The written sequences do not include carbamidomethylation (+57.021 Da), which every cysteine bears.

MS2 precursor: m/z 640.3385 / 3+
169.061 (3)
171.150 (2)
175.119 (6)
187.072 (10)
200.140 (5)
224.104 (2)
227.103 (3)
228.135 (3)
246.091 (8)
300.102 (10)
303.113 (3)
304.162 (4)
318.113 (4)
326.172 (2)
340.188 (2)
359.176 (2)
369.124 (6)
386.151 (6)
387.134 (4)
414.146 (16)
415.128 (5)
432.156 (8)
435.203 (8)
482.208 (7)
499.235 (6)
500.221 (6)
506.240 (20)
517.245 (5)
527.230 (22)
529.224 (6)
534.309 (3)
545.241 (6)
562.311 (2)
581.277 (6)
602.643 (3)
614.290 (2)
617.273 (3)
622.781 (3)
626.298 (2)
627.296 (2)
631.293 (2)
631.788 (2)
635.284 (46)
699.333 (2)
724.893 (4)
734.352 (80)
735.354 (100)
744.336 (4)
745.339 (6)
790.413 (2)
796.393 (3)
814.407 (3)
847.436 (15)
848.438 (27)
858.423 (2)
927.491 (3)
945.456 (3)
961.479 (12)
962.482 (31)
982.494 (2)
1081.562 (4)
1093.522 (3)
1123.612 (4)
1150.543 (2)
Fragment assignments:
614.290,y5
814.407,y7
927.491,y8
1123.612,y10
562.311,y10^2
724.893,y13^2
790.413,y14^2
602.643,y16^3
340.188,b3
796.393,b7
Match: LPEMPVEPVLTVHSENK
Estimated probability: 90%
PTMs: none
Elemental formula: C85H139N21O27S
Share of listed intensity explained: 4%
Bonds covered: 7 of 16
Residues whose order the peaks leave open: P2-E3, P5-E7, P8-V9, T11-V12, H13-K17
Likely co-fragmented peptide: EGMNIVEAMER [z=2] - y1 175.119, b2 187.072, y2 304.162, b3 318.113, b4 432.156, y3 435.203, y4 506.240, b5 545.241, y5 635.284, y6 734.352, y7 847.436, y8 961.479

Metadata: The origin of the sample is Cricetulus griseus. Conditions of this sample: strain: CHO-K1GS (non-antibody producing); material: cell pellet; medium: CD FortiCHO with 4 mM L-glutamine; treatment: cycloheximide before harvest; dose: 100 µg/ml for 5 min; time: 96 h (exponential phase). The digestion used trypsin. Peptides were fragmented with HCD and the spectra were recorded on Orbitrap Eclipse.